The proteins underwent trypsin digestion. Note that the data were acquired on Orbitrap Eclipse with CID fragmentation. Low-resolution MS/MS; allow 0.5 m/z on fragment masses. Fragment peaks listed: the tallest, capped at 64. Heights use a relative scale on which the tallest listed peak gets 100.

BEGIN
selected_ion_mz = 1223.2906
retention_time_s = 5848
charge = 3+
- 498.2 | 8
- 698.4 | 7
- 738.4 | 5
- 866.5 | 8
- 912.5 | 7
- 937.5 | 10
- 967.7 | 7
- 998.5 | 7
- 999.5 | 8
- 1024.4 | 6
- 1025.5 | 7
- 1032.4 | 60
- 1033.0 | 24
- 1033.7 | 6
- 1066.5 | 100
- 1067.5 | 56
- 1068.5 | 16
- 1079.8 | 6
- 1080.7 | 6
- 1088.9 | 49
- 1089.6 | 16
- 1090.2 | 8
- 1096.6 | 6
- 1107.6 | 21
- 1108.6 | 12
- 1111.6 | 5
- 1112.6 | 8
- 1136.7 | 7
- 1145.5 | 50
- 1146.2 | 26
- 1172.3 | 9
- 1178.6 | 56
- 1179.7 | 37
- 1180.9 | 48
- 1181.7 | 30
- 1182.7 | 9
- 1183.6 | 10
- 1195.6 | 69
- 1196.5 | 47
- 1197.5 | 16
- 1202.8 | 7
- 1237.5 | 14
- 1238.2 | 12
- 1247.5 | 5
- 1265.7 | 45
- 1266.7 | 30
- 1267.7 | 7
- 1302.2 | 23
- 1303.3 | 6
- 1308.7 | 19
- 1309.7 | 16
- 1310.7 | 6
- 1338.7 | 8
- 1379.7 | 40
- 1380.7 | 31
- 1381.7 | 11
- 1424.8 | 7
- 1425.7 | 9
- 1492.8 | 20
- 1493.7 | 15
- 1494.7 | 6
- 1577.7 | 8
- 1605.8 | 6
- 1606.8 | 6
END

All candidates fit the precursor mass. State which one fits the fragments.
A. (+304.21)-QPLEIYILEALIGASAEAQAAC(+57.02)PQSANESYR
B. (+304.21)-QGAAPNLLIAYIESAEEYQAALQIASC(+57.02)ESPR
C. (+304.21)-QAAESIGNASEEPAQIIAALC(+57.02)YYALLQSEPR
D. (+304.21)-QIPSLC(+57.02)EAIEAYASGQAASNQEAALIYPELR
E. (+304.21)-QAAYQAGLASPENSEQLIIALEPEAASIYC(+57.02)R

E, that is, (+304.21)-QAAYQAGLASPENSEQLIIALEPEAASIYC(+57.02)R.

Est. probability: 0.99
Fragment assignments:
498.2  y3+
698.4  y5+
738.4  b4+
866.5  b5+
937.5  b6+
1032.4  y18++ or b17++
1066.5  y9+
1067.5  y9+ isotope
1088.9  b18++ or y19++
1107.6  b8+
1108.6  b8+ isotope
1145.5  b19++
1178.6  b9+
1179.7  b9+ isotope
1180.9  b20++
1195.6  y10+
1196.5  y10+ isotope
1237.5  b21++
1265.7  b10+
1266.7  b10+ isotope
1308.7  y11+
1309.7  y11+ isotope
1379.7  y12+
1380.7  y12+ isotope
1492.8  y13+
1493.7  y13+ isotope